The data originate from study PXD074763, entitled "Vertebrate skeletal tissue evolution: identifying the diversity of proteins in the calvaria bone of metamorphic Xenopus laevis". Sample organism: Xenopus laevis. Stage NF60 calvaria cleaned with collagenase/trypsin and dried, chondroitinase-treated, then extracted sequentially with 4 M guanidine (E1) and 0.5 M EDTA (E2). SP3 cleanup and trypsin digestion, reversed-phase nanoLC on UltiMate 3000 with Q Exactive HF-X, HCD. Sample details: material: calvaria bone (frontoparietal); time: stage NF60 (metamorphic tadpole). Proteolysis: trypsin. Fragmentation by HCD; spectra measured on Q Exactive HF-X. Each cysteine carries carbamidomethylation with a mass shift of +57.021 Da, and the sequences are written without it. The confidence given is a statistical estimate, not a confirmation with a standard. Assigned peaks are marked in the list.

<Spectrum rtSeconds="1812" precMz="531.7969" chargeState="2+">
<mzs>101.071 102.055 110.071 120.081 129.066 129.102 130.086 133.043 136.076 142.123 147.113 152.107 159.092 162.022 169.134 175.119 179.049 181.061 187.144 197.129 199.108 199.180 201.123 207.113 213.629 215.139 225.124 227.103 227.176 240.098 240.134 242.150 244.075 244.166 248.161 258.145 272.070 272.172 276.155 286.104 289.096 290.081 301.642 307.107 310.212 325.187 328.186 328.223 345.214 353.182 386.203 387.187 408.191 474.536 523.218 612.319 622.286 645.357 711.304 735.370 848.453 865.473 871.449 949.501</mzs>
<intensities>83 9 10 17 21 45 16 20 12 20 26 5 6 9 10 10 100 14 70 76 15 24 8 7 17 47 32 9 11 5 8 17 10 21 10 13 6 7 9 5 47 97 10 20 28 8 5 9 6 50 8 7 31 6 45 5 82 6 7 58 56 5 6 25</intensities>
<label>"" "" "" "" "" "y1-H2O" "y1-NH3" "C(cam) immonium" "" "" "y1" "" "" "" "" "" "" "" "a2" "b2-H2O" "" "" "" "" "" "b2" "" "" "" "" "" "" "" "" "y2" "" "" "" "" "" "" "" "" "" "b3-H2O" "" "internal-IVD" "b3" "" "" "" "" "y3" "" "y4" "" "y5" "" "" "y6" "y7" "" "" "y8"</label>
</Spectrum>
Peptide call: ITLIVDCTK
Estimated probability: 0.99
Chemical formula: C46H83N11O15S; Calculated monoisotopic mass: 1061.5791 Da; Precursor error: +0.2 ppm; Bonds covered: 8 of 8; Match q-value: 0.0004; Measured neutral mass: 1061.579 Da; Order not shown by the fragments: none